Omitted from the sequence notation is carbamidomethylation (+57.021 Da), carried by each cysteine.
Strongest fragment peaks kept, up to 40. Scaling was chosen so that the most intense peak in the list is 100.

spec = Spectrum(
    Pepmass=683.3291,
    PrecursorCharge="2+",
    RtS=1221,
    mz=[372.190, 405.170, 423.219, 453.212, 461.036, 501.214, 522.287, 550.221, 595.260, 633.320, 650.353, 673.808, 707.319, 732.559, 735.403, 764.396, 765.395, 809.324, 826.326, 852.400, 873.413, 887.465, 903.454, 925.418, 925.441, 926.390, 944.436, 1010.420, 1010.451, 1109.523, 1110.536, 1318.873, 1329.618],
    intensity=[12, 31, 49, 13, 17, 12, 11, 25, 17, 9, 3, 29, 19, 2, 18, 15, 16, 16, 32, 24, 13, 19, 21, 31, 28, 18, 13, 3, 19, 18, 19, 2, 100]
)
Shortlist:
#1 QQVDMNQVFEK 99%
PTMs: none | Monoisotopic mass: 1364.6395 Da | Intensity explained: 30% | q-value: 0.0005 | Observed mass: 1364.644 Da | Order taken from the database: D4-M5, F9-K11
Interpreted peaks:
y(3): 423.219
y(4): 522.287
y(5): 650.353
y(6): 764.396
y(8): 1010.451
y(9): 1109.523
y(5)-NH3: 633.320
b(4)-H2O: 453.212
b(8)-H2O: 925.418
b(8)-NH3: 926.390
y(9) M+1: 1110.536

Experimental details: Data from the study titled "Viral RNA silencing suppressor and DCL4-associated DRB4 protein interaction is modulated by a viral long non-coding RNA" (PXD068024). In terms of species, the sample is from Nicotiana benthamiana. Digested with trypsin.